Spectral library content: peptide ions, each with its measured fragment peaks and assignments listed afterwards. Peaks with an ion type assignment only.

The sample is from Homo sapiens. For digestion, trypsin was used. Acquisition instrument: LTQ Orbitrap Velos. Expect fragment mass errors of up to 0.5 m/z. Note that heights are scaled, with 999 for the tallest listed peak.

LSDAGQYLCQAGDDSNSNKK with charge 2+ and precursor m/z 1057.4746
677.21	520	y_6+
678.15	136	y_6+ isotope
717.24	131	b_7-H2O+
735.17	128	b_7+
792.21	635	y_7+
793.18	220	y_7+ isotope
848.27	158	b_8+
864.27	234	y_16++
899.73	999	y_17++
957.78	212	y_18++
964.24	541	y_9+
965.21	166	y_9+ isotope
1035.24	406	y_10+
1036.17	163	y_10+ isotope
1048.46	636	precursor-H2O++
1146.29	176	y_11-NH3+
1150.27	262	b_11+
1163.30	176	y_11+
1266.31	656	y_12+
1267.25	320	y_12+ isotope
1322.30	385	b_13+
1323.29	236	b_13+ isotope
1379.35	399	y_13+
1380.34	229	y_13+ isotope
1437.32	357	b_14+
1438.32	207	b_14+ isotope
1542.43	379	y_14+
1543.40	244	y_14+ isotope
Reliability: near certain, 99%